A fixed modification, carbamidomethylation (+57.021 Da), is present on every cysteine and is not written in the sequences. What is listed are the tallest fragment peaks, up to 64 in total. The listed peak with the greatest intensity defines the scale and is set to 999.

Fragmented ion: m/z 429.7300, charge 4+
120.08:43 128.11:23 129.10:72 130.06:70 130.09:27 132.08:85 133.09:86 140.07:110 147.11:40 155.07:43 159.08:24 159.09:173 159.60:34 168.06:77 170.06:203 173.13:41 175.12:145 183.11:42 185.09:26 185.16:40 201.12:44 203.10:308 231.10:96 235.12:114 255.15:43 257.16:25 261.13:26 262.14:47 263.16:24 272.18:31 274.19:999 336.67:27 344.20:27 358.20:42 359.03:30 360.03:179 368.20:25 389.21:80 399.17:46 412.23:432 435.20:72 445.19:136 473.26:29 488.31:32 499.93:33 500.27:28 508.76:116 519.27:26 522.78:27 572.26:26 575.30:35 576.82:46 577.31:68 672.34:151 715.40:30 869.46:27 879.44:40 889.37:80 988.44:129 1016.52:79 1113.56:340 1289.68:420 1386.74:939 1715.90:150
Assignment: VTEPHQRPVPWDVR
Estimated probability: 99%
Modifications: none | Molecular formula: C77H118N24O21 | Theoretical neutral mass: 1714.8903 Da | Matched intensity: 55% | Protein match: Transmembrane protein 132A (TMEM132A, Q24JP5) | Organism: Homo sapiens
Matched peaks:
mz,ion
159.09,imm(W)
173.13,a(2)
175.12,y(1)
183.11,b(2)-H2O
201.12,b(2)
203.10,internal-TE-CO
231.10,internal-TE
235.12,internal-PH
257.16,y(2)-NH3
274.19,y(2)
336.67,y(5)++
389.21,y(3)
399.17,internal-PWD
522.78,b(9)++
575.30,y(4)
576.82,y(9)++
672.34,y(5)
715.40,internal-PHQRPV
1289.68,y(10)
1386.74,y(11)
1715.90,prec

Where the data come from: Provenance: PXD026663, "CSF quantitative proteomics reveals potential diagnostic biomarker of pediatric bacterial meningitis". The sample was sourced from Homo sapiens. Sample conditions: material: cerebrospinal fluid. Enzyme: trypsin. Instrument | Q Exactive. Peaks come from MaxQuant's processed lists, in which most multiply charged fragments are given as 1+.